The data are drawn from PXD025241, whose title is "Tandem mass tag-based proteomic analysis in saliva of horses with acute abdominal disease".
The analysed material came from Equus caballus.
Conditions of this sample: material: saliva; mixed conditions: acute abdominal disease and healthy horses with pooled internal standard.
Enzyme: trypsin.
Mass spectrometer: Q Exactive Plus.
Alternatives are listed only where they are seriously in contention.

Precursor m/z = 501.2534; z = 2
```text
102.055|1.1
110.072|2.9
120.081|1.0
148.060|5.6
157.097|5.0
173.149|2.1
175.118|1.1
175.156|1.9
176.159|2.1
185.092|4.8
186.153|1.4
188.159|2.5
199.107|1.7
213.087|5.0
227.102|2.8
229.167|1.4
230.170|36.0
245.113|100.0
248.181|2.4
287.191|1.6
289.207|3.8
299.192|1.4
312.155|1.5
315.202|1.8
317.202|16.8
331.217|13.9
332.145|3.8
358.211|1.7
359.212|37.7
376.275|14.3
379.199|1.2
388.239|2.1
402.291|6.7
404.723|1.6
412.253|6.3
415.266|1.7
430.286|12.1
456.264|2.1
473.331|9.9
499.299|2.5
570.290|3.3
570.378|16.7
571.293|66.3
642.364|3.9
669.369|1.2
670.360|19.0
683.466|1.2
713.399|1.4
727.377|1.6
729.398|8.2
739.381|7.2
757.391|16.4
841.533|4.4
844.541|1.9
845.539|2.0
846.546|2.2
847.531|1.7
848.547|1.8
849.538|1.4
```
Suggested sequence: [TMT6plex]-EPDVSPE
Estimated confidence: 98%
Runners-up: -
Chemical formula: C40[13C]4H69N8[15N]O17; Error: +0.6 ppm; Bond coverage: 6 of 6; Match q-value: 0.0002; Observed mass: 1000.492 Da; Order not shown by the fragments: none
Identified fragments:
- 102.055: immonium E
- 148.060: y1
- 157.097: internal SP-CO
- 185.092: internal SP
- 213.087: internal PD
- 227.102: y2-H2O
- 230.170: intact tag
- 245.113: y2
- 312.155: internal PDV
- 331.217: a1
- 332.145: y3
- 359.212: b1
- 456.264: b2
- 571.293: b3
- 642.364: a4
- 670.360: b4
- 729.398: a5
- 739.381: b5-H2O
- 757.391: b5